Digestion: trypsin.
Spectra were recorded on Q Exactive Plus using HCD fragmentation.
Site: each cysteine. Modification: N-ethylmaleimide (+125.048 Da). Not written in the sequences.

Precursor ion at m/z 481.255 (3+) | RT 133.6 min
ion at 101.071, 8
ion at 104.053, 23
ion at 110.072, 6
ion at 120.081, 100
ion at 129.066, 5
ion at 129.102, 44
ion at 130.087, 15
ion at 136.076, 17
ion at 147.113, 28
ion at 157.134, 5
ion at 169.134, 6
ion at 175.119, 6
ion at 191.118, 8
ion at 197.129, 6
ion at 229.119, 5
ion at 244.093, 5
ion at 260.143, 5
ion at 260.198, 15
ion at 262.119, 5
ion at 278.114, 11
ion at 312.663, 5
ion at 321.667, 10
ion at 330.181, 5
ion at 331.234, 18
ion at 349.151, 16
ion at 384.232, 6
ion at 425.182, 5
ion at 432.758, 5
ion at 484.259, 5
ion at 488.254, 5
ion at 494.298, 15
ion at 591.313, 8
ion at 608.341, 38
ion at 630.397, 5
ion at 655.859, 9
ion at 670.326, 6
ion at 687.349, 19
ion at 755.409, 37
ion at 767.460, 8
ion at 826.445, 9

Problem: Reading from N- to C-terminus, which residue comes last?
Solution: K = lysine.

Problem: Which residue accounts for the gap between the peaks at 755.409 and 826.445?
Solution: That is a gap of 71.036, so it matches alanine (A) (residue mass 71.037).

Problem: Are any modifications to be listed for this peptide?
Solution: No modifications to list.

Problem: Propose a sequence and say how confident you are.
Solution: MKIDQAFNYALK
How sure: almost certain, 99%

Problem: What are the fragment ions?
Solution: 101.07 immonium Q, 104.05 immonium M, 120.08 immonium F, 129.10 y_1-H2O, 130.09 y_1-NH3, 136.08 immonium Y, 147.11 y_1, 229.12 internal-ID, 244.09 internal-DQ, 260.14 b_2, 260.20 y_2, 262.12 internal-FN, 278.11 internal-NY, 331.23 y_3, 349.15 internal-NYA, 425.18 internal-FNY, 488.25 b_4, 494.30 y_4, 591.31 y_5-NH3, 608.34 y_5, 655.86 y_11(2+), 670.33 b_6-NH3, 687.35 b_6, 755.41 y_6, 826.45 y_7

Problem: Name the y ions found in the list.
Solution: y1, y2, y3, y4, y5, y6, y7 and y11.

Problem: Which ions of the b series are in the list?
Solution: b2, b4 and b6.

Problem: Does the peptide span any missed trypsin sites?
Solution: Yes, 1: after K2.

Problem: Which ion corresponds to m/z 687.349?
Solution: The ion observed at m/z 687.349 is b_6. It represents the first 6 residues (MKIDQA), charge 1+.